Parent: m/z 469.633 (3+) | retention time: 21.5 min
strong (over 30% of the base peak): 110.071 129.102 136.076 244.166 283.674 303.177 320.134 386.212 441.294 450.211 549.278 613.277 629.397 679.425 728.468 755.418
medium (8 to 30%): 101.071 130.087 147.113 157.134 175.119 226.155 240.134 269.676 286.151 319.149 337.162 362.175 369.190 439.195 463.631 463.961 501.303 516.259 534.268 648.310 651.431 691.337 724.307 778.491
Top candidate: VRGGVPLVKEKPK - 0.99
Calculated mass: 1405.8769 Da; Share of listed intensity explained: 39%; Cleavages seen: 6 of 12; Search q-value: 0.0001; Source protein: Eukaryotic translation initiation factor 3 subunit C (Eif3c, Q8R1B4); Protein positions: 302-314; Species: Mus musculus; Measured neutral mass: 1405.877 Da; Residues the ladder does not order: V1-P6, E10-K11
Marked peaks: 147.113 [y_1] | 244.166 [y_2] | 501.303 [y_4] | 629.397 [y_5] | 728.468 [y_6] | 283.674 [b_6^2] | 679.425 [b_7] | 778.491 [b_8] | 129.102 [y_1-H2O] | 130.087 [y_1-NH3] | 226.155 [y_2-H2O] | 651.431 [a_7] | 463.631 [parent-H2O^3] | 463.961 [parent-NH3^3]

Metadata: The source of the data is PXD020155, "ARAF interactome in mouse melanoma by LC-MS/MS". Species: Mus musculus. Conditions of this sample: strain: NRAS-mutated mouse melanoma cells; material: cultured melanoma cells; medium: HAM F-12 with 10% fetal bovine serum; extract: anti-ARAF immunoprecipitation, on-bead tryptic digest. Proteins were digested with trypsin. The measurements used Q Exactive HF-X as the mass spectrometer and HCD for fragmentation.